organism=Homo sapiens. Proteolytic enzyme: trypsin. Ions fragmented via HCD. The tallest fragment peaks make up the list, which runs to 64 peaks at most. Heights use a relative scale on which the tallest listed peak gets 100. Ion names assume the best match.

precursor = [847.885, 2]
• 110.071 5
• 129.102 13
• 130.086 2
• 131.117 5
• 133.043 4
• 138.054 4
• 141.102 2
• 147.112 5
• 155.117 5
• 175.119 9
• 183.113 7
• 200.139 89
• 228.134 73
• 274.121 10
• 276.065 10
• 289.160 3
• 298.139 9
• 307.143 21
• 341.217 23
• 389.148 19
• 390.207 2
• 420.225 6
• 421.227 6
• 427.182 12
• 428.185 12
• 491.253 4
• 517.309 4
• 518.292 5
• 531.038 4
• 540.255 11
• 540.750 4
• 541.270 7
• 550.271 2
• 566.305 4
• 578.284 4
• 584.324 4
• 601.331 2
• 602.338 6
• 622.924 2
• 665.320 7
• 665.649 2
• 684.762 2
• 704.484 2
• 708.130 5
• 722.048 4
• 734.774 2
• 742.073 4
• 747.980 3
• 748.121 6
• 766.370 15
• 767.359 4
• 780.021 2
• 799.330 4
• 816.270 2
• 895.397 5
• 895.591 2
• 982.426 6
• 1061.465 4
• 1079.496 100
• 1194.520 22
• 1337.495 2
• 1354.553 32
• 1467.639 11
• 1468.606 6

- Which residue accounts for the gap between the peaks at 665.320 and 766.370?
  It works out to 101.050, which fits threonine (T) (residue mass 101.048).

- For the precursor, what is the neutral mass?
  The value is 1693.755 Da, the product of (m/z − 1.00728) and 2.

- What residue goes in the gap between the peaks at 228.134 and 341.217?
  Difference 113.083, in line with leucine or isoleucine (L/I) (residue mass 113.084).

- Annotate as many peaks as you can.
  133.04: imm C(cam), 175.12: y1, 200.14: a2, 228.13: b2, 274.12: internal IC(cam), 276.07: internal C(cam)D, 289.16: y2, 341.22: b3, 389.15: internal IC(cam)D, 390.21: y3, 491.25: y4, 540.26: y10^2, 578.28: y5, 665.32: y6, 766.37: y7, 895.40: y8, 982.43: y9, 1061.47: y10-18, 1079.50: y10, 1194.52: y11, 1354.55: y12, 1467.64: y13

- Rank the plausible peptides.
  NIIC(cam)DPSETSSTTNR [0.99]

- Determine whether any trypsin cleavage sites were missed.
  Zero.